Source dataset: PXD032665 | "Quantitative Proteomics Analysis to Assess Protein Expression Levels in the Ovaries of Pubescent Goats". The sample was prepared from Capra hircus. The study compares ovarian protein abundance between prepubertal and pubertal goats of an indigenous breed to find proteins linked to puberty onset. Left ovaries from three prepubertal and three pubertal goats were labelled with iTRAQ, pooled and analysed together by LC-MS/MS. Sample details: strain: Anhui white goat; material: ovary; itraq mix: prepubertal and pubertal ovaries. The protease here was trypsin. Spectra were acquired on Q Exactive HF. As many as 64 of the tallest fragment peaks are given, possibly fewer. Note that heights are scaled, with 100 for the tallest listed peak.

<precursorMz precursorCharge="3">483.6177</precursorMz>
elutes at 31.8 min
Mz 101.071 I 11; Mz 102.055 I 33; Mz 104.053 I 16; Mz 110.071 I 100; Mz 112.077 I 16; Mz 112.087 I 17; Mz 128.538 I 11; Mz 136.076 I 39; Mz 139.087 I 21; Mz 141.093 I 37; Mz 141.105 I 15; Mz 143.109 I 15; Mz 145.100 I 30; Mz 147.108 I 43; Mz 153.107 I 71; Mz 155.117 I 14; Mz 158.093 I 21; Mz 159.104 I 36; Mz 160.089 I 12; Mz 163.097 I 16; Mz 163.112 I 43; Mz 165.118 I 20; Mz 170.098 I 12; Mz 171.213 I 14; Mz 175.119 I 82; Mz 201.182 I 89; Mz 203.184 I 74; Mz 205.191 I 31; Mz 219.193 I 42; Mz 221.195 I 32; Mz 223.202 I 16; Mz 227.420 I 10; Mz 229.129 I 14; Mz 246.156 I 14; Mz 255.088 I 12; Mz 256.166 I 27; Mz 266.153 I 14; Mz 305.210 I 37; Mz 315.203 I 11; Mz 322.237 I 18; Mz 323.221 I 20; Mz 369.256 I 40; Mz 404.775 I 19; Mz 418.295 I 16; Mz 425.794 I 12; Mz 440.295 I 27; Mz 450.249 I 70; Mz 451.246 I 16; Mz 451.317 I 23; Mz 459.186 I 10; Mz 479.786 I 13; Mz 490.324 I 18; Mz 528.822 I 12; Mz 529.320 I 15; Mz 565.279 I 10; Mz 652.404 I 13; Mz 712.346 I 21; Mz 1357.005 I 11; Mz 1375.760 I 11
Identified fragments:
- immonium R-NH3, 112.087
- y1-NH3, 158.093
- y1, 175.119
- y2-NH3, 229.129
- y2, 246.156
- b1++, 369.256
- y4, 450.249
- b4++, 528.822
- b4++ isotope, 529.320
- y5, 565.279
- y6, 712.346
ID: (itraq8)-K(itraq8)FDGFAR (prob. 99%)
Elemental formula: C53[13C]14H105N17[15N]2O16
Explained intensity: 20%
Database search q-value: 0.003
Protein match: Myosin IF (MYO1F, A0A452EPM6)
Location: 692-698
Neutral mass: 1447.831 Da